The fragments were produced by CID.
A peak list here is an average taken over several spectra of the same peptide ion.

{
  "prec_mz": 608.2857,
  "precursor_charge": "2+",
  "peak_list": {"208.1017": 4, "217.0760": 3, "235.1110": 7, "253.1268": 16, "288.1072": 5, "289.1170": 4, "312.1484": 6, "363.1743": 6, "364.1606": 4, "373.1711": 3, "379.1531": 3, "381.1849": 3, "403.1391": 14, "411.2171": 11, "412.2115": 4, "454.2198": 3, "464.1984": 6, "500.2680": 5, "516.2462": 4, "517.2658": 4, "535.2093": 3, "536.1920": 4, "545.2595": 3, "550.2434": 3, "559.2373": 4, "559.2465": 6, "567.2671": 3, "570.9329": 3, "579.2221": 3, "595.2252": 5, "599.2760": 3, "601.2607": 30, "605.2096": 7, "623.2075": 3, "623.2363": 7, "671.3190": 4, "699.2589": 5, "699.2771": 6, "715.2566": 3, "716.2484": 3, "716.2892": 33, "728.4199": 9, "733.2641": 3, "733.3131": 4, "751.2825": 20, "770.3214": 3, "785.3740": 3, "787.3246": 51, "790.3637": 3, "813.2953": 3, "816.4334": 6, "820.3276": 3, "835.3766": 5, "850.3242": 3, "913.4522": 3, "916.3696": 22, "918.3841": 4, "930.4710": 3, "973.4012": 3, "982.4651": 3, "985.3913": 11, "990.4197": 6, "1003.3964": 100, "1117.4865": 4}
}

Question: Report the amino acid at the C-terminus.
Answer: It is histidine (H).

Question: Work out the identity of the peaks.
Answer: y2 (253.1268), y3 (381.1849), y5 (601.2607), y6 (716.2892), y7 (787.3246), y8 (916.3696), y9 (1003.3964), b5 (500.2680), b8 (835.3766), y3-H2O (363.1743), y3-NH3 (364.1606), y6-NH3 (699.2771), y9-H2O (985.3913), y10-NH3++ (550.2434), b4-H2O (411.2171), prec-H2O++ (599.2760), int(SE) (217.0760), int(SEAD) (403.1391)

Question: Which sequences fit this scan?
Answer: VISEADGYQPH
Reliability: very high, 99%